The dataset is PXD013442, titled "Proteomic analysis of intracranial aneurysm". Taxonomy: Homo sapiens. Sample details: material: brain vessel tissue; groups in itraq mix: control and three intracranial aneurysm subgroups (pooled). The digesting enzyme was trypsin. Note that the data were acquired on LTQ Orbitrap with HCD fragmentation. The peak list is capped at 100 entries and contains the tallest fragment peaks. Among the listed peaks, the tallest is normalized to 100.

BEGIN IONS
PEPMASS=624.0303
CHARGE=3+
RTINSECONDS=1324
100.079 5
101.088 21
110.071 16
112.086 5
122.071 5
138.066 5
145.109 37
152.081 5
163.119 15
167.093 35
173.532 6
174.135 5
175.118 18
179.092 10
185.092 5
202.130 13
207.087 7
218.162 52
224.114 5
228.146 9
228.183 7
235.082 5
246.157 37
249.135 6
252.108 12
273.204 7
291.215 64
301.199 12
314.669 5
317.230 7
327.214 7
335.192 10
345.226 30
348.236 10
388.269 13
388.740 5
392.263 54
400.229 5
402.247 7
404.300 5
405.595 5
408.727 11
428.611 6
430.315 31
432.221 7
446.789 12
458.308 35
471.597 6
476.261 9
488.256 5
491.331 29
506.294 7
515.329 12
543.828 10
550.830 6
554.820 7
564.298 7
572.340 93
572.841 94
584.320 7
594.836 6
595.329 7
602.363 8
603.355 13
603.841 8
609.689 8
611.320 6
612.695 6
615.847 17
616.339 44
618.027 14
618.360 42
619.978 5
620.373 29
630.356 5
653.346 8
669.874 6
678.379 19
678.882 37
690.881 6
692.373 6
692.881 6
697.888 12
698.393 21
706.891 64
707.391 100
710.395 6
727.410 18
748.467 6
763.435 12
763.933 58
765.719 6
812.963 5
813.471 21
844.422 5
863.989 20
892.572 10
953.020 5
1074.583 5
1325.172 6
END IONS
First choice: (itraq4)-TVIGPDGH(cam)K(itraq4)EVTK(itraq4)
Reliability: 0.90
Elemental formula: C74[13C]9H140N21[15N]3O24 | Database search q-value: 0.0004 | From protein: Fibrinogen alpha chain (FGA, P02671) | Order taken from the database: P5-D6
Peak assignments:
110.071 H immonium
145.109 whole tag
218.162 a1
224.114 int GH(cam)-CO
246.157 b1
252.108 int GH(cam)
273.204 y1-H2O
291.215 y1
317.230 a2
327.214 b2-H2O
345.226 b2
392.263 y2
402.247 int K(itraq4)E
430.315 a3
446.789 y5^2+
458.308 b3
471.597 y10^3+
491.331 y3
515.329 b4
543.828 y6^2+
572.340 y7^2+
572.841 y7^2+ isotope
602.363 y4-H2O
618.027 parent-H2O^3+
618.360 parent-NH3^3+
620.373 y4
653.346 int GH(cam)K(itraq4)E
678.379 y9^2+
697.888 y10-H2O^2+
706.891 y10^2+
707.391 y10^2+ isotope
727.410 b6
763.435 y11^2+
812.963 y12^2+
892.572 y5